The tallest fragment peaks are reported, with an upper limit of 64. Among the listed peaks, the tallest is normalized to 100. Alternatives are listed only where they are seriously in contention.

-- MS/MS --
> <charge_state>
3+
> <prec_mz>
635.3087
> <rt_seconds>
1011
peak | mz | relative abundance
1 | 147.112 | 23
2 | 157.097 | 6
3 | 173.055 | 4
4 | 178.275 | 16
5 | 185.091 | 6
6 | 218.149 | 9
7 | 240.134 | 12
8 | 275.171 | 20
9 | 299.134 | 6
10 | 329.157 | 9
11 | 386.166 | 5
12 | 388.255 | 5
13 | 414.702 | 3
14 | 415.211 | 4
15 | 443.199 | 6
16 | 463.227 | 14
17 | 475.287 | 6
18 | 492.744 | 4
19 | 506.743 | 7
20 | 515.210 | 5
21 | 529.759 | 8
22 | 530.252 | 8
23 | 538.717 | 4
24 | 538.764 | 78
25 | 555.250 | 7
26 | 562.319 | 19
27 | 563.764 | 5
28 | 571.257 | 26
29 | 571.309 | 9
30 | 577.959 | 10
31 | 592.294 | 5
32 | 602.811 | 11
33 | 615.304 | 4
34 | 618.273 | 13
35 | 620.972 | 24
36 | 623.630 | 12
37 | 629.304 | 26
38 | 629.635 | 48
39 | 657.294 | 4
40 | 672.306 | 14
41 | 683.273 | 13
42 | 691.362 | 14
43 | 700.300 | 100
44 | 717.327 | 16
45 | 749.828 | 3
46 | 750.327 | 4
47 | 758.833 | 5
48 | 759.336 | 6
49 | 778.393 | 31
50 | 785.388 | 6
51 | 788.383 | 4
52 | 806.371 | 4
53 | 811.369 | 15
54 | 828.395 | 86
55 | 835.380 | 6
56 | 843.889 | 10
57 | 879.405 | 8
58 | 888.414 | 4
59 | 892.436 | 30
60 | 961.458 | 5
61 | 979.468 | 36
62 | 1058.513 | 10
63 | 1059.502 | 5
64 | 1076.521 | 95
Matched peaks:
  147.112 y1
  157.097 PS-CO internal
  173.055 b1
  185.091 PS internal
  218.149 y2
  275.171 y3
  299.134 PSN internal
  329.157 b2
  386.166 PSNS internal
  388.255 y4
  414.702 b6^2
  443.199 b3
  463.227 b7^2
  475.287 y5
  506.743 b8^2
  515.210 PSNSE internal
  529.759 y11-H2O^2
  530.252 y11-NH3^2
  538.764 y11^2
  555.250 b9-NH3^2
  562.319 y6
  563.764 b9^2
  571.257 b4
  577.959 y16^3
  602.811 y12^2
  629.304 prec-H2O^3
  629.635 prec-NH3^3
  672.306 a5
  683.273 b5-NH3
  691.362 y7
  700.300 b5
  749.828 b13-H2O^2
  750.327 b13-NH3^2
  758.833 b13^2
  759.336 b13^2+i
  778.393 y8
  788.383 y15^2
  806.371 b14-H2O^2
  811.369 b6-NH3
  828.395 b6
  835.380 b15-NH3^2
  843.889 b15^2
  879.405 b16^2
  892.436 y9
  961.458 y10-H2O
  979.468 y10
  1058.513 y11-H2O
  1059.502 y11-NH3
  1076.521 y11
Possible identities: {"[+43.0058]-ERNQEKPSNSESSLGAK": "90%"}
Elemental formula: C75H126N26O32 | Monoisotopic mass: 1902.9031 Da | Error: +0.6 ppm | Explained intensity: 87% | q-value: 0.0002 | From protein: Nuclear speckle splicing regulatory protein 1 (NSRP1, Q9H0G5) | Measured neutral mass: 1902.904 Da

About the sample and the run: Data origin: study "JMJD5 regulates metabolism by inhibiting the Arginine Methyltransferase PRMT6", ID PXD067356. Species listed for the study: Homo sapiens and Mus musculus. Digestion protease: trypsin. How were the spectra acquired? On Orbitrap Fusion Lumos, using HCD.